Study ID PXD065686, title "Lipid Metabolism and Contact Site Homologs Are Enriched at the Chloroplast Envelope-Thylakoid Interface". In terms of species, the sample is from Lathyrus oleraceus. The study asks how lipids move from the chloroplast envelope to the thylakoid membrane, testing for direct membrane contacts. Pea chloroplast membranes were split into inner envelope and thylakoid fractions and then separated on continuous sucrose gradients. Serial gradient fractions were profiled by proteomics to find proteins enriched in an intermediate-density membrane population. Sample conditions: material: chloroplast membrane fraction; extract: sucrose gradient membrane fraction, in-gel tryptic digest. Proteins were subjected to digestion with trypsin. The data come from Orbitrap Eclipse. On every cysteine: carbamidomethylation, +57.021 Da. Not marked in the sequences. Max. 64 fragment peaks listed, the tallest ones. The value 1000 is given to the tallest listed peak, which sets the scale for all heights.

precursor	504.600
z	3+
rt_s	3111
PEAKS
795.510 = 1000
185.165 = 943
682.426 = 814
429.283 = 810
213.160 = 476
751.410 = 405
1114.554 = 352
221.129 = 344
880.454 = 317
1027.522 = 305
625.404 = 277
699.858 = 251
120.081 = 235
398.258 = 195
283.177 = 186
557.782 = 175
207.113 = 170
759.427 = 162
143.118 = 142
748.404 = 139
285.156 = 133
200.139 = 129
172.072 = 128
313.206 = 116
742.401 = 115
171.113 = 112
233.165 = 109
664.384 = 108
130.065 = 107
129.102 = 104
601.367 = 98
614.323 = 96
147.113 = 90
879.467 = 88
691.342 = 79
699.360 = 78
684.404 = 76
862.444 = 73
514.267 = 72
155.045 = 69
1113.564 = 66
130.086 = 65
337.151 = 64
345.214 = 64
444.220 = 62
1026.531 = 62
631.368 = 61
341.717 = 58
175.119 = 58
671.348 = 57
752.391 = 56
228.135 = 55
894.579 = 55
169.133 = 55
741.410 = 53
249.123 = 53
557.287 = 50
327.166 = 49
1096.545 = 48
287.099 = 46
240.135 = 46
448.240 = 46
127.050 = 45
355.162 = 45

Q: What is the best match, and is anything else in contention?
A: IGNLSFQ(deam)SYRPTK - firm

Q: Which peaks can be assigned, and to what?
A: immonium F 120.081 | y1-H2O 129.102 | y1-NH3 130.086 | a2 143.118 | y1 147.113 | b2 171.113 | b3 285.156 | y3 345.214 | y8²⁺ 514.267 | y9²⁺ 557.782 | y10²⁺ 614.323 | y5 664.384 | y11²⁺ 671.348 | y12-NH3²⁺ 691.342 | y12²⁺ 699.858 | y6 751.410 | y7-H2O 862.444 | y7 880.454 | y8 1027.522 | y9-H2O 1096.545 | y9 1114.554

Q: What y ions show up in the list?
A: y1, y3, y5, y6, y7, y8, y9, y10, y11 and y12.

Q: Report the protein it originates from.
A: Cytochrome f (petA, P00155, Pisum sativum), residues 132 to 144.

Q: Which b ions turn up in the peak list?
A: b2 and b3.